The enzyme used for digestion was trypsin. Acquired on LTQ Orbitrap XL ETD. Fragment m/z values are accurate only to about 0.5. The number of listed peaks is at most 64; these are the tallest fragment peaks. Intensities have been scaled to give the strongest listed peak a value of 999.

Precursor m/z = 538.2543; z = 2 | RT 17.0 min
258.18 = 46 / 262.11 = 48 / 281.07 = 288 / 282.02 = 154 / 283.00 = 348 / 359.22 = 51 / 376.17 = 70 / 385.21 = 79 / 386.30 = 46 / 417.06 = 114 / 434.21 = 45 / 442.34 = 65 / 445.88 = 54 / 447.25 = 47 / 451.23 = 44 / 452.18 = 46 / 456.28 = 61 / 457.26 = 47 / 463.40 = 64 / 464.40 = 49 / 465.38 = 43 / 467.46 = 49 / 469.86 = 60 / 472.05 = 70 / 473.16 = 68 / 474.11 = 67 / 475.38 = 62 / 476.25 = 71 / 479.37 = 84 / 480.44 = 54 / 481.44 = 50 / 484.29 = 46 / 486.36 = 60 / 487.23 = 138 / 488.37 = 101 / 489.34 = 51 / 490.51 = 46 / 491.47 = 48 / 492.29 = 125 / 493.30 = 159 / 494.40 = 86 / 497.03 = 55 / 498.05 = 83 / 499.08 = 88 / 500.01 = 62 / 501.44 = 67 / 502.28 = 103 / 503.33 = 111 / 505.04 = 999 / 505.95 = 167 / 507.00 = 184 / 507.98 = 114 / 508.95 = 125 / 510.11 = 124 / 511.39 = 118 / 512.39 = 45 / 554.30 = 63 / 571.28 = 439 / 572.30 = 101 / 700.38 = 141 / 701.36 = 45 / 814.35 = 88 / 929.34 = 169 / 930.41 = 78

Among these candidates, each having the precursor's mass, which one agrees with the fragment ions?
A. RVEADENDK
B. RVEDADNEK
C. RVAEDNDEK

Result: A, RVEADENDK. Matched b and y ions per candidate: 10 for A, 6 for B and 5 for C.

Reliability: 99%
Matched peaks: y2 = 262.11, y3 = 376.17, y4 = 505.04, b3 = 385.21, b4 = 456.28, b5 = 571.28, b6 = 700.38, b7 = 814.35, b8 = 929.34, y3-NH3 = 359.22, y4-H2O = 487.23, b5-NH3 = 554.30, y4 13C = 505.95, b5 13C = 572.30, b6 13C = 701.36, b8 13C = 930.41